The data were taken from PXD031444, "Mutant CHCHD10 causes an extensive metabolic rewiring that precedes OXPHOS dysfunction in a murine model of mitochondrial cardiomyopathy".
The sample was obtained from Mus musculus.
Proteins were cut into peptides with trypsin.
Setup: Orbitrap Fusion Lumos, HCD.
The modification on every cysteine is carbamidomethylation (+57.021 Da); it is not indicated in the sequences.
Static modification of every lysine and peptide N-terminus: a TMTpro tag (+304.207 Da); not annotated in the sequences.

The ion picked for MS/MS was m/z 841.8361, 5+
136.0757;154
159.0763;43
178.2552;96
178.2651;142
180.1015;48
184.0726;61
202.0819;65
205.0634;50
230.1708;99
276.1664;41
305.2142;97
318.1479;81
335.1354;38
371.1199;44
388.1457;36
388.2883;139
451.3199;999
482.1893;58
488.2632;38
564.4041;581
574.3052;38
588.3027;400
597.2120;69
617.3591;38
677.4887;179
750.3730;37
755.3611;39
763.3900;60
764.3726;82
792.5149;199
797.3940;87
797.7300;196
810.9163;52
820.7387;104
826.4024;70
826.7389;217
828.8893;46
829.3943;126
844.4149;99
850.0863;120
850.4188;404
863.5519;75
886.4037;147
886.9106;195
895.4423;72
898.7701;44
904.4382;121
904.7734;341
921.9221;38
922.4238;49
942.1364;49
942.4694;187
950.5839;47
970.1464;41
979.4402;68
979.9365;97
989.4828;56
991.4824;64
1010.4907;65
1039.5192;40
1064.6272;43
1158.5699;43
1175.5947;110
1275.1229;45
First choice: QREEQAEPD(-18.01)GTEDADKSAYLM(+15.99)GLNSADLLK
Estimated confidence: 45%
Other possibilities: QREEQAEPDGT(-18.01)EDADKSAYLM(+15.99)GLNSADLLK (confidence 35%)
Positional isomers that this scan does not fully resolve.
Taxon: Mus musculus
Annotation (best match):
136.0757;154 imm Y
159.0763;43 internal GT
178.2552;96 ?
178.2651;142 ?
180.1015;48 ?
184.0726;61 internal NS-18
202.0819;65 internal NS
205.0634;50 internal M(+15.99)G
230.1708;99 ?
276.1664;41 ?
305.2142;97 tag ion
318.1479;81 internal LM(+15.99)G
335.1354;38 ?
371.1199;44 ?
388.1457;36 internal NSAD
388.2883;139 ?
451.3199;999 y_1
482.1893;58 internal PD(-18.01)GTE
488.2632;38 b_5^2+
564.4041;581 y_2
574.3052;38 ?
588.3027;400 b_7^2+
597.2120;69 internal PD(-18.01)GTED
617.3591;38 ?
677.4887;179 y_3
750.3730;37 ?
755.3611;39 b_11-18^2+
763.3900;60 ?
764.3726;82 b_11^2+
792.5149;199 y_4
797.3940;87 b_16^3+
797.7300;196 b_16^3+ isotope
810.9163;52 ?
820.7387;104 ?
826.4024;70 b_17^3+
826.7389;217 ?
828.8893;46 b_12^2+
829.3943;126 ?
844.4149;99 ?
850.0863;120 b_18^3+
850.4188;404 ?
863.5519;75 y_5
886.4037;147 b_13^2+
886.9106;195 b_13^2+ isotope
895.4423;72 ?
898.7701;44 ?
904.4382;121 b_19^3+
904.7734;341 b_19^3+ isotope
921.9221;38 b_14^2+
922.4238;49 b_14^2+ isotope
942.1364;49 b_20^3+
942.4694;187 ?
950.5839;47 y_6
970.1464;41 ?
979.4402;68 b_15^2+
979.9365;97 b_15^2+ isotope
989.4828;56 ?
991.4824;64 ?
1010.4907;65 ?
1039.5192;40 ?
1064.6272;43 y_7
1158.5699;43 b_7-17
1175.5947;110 b_7
1275.1229;45 ?